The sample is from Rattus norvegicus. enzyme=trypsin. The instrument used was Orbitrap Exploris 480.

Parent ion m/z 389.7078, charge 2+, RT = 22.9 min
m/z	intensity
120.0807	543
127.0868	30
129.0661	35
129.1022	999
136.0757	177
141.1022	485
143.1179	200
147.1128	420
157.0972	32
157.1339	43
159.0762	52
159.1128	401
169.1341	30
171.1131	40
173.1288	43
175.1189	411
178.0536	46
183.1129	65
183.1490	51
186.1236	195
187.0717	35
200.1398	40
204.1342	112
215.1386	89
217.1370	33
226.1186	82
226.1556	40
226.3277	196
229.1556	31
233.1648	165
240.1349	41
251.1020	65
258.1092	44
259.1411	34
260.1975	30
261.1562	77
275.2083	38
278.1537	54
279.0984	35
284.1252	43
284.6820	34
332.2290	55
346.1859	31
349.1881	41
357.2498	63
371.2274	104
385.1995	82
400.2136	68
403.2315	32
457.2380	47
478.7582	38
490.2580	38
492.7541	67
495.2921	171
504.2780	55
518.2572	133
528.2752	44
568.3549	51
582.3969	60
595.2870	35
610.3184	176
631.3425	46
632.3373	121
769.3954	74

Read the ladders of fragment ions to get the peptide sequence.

Neutral precursor mass: 777.401 Da, from m/z 389.7078 at charge 2+.

y ions, from the C-terminus, starting at water plus a proton (19.018):
y1 147.1128: +128.0950 = K
y? 403.2315: +256.1187 = maybe Q + Q
y? 631.3425: +228.1110 = a gap that fits D + L/I, or E + V, or M + P (order open)
Between the last y ion and the whole peptide (MH+): 147.07 = F

The b series goes from the N-terminus, and its starting value is a proton (1.007):
b2 261.1562: +260.1489 = a gap that fits F + L/I (order open)
b? 518.2572: +257.1010 = a gap that fits A + W, or C(+57.02) + P, or E + Q (order open)
Delta (MH+ - H2O - last b): 242.14 = a gap that fits E + L/I, or K + N (order open)

b 261.1562 plus y 631.3425 differs from the neutral mass plus two protons by 113.08 = L/I
b 261.1562 plus y 403.2315 differs from the neutral mass plus two protons by 115.03 = D
b 518.2572 plus y 403.2315 differs from the neutral mass plus two protons by 142.07 = maybe A + A
b 518.2572 plus y 147.1128 differs from the neutral mass plus two protons by 114.05 = N

Partial sequence: FLD{142.07}NK. L stands for leucine or isoleucine, which have the same mass.

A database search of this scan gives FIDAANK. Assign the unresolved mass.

The gap of 142.07 is AA, calculated 142.074.
The whole peptide comes to 777.402 Da, against 777.401 measured.

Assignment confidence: very high
Fragment matches: immonium F 120.0807, y1-H2O 129.1022, y1 147.1128, a2 233.1648, b2 261.1562, y4 403.2315, b5 518.2572, y6 631.3425